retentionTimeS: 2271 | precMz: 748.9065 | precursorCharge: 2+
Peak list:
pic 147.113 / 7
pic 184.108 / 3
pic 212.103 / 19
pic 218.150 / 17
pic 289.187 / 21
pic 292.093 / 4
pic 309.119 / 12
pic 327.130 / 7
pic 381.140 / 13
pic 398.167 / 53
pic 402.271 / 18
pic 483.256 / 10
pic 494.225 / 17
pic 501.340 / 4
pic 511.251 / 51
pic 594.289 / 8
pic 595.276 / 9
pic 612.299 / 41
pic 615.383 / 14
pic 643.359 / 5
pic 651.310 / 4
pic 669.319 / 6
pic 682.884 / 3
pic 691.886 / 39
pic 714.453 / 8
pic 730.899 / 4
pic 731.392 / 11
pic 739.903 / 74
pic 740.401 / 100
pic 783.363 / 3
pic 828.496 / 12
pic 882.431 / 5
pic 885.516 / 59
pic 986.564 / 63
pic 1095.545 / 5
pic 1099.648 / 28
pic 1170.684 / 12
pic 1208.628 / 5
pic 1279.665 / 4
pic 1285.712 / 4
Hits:
1) NPDALTGNVNVLAAK (99%)
Share of listed intensity explained: 98% | Bonds covered: 14 of 14 | Precursor neutral mass: 1495.798 Da | Order not shown by the fragments: none
Identified fragments: 147.113 (y1), 218.150 (y2), 289.187 (y3), 402.271 (y4), 501.340 (y5), 615.383 (y6), 714.453 (y7), 828.496 (y8), 885.516 (y9), 986.564 (y10), 1099.648 (y11), 1170.684 (y12), 1285.712 (y13), 643.359 (y13++), 691.886 (y14++), 212.103 (b2), 327.130 (b3), 398.167 (b4), 511.251 (b5), 612.299 (b6), 669.319 (b7), 783.363 (b8), 882.431 (b9), 1095.545 (b11), 1208.628 (b12), 1279.665 (b13), 682.884 (y14-H2O++), 309.119 (b3-H2O), 381.140 (b4-NH3), 494.225 (b5-NH3), 594.289 (b6-H2O), 595.276 (b6-NH3), 651.310 (b7-H2O), 184.108 (a2), 483.256 (a5), 739.903 (precursor-H2O++), 740.401 (precursor-NH3++)

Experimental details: Fragmented using HCD. Material: synthetic peptides.